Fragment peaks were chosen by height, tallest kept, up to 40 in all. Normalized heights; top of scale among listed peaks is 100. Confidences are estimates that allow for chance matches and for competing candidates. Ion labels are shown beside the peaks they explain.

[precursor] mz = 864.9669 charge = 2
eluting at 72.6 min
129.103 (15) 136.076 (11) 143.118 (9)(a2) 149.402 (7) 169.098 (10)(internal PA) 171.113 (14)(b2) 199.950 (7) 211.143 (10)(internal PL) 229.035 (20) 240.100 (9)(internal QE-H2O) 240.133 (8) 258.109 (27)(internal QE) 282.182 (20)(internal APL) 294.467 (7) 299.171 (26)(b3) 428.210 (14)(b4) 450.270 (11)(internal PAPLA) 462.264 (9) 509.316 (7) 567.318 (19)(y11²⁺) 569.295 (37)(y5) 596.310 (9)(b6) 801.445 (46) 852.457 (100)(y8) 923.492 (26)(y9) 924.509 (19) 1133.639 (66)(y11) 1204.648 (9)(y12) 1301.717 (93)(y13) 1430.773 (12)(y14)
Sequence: GLQEPAPLAPSVPEAPR (99%)
Mass error: -0.8 ppm
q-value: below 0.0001
Protein: Microtubule-associated serine/threonine-protein kinase 1 (MAST1, Q9Y2H9)
Residues: 1459-1475
Species: Homo sapiens

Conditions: Biological source: Homo sapiens. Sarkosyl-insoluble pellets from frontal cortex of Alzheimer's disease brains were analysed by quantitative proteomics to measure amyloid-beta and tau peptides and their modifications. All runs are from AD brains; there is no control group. Experimental condition: material: frontal cortex; clinical group: Alzheimer's disease. Digest: trypsin. Acquisition details: instrument Orbitrap Eclipse, fragmentation HCD.